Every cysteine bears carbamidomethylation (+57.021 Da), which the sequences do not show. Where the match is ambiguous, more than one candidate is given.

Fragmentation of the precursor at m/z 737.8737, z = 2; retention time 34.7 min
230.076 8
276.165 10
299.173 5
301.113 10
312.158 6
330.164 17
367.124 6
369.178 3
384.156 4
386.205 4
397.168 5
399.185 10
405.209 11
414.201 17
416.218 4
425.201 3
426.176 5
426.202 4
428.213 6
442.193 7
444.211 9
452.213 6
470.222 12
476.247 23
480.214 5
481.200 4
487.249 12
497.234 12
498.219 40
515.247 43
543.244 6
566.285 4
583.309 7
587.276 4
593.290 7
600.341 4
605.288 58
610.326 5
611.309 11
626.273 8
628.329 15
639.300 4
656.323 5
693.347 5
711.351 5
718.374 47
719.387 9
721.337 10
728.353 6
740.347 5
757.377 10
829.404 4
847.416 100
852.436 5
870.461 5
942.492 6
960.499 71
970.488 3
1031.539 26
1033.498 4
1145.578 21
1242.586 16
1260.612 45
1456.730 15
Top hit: TLDNALEIEAETR
Estimated confidence: 0.99
Alternatives: -
Formula: C61H103N17O25
Mass error: +1.2 ppm
Intensity explained: 79%
Bond coverage: 10 of 12
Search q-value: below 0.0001
From protein: Methionine aminopeptidase (map, A0A0H3C9X3)
Organism: Caulobacter vibrioides
Peak labels: {"230.076": "int(DN)", "276.165": "y2+", "299.173": "int(NAL)", "301.113": "int(DNA)", "312.158": "b3-H2O+", "330.164": "b3+", "405.209": "y3+", "414.201": "int(LDNA)", "426.202": "b4-H2O+", "428.213": "int(NALE)", "444.211": "b4+", "476.247": "y4+", "487.249": "a5+", "497.234": "b5-H2O+", "498.219": "b5-NH3+", "515.247": "b5+", "587.276": "y5-H2O+", "605.288": "y5+", "610.326": "b6-H2O+", "611.309": "b6-NH3+", "628.329": "b6+", "718.374": "y6+", "740.347": "b7-NH3+", "757.377": "b7+", "829.404": "y7-H2O+", "847.416": "y7+", "852.436": "b8-H2O+", "870.461": "b8+", "942.492": "y8-H2O+", "960.499": "y8+", "1031.539": "y9+", "1145.578": "y10+", "1242.586": "y11-H2O+", "1260.612": "y11+"}

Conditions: Sample source (organism): Caulobacter vibrioides NA1000. Experimental condition: strain: NA1000; material: whole cells. The digest was prepared with trypsin. Spectra from timsTOF Pro.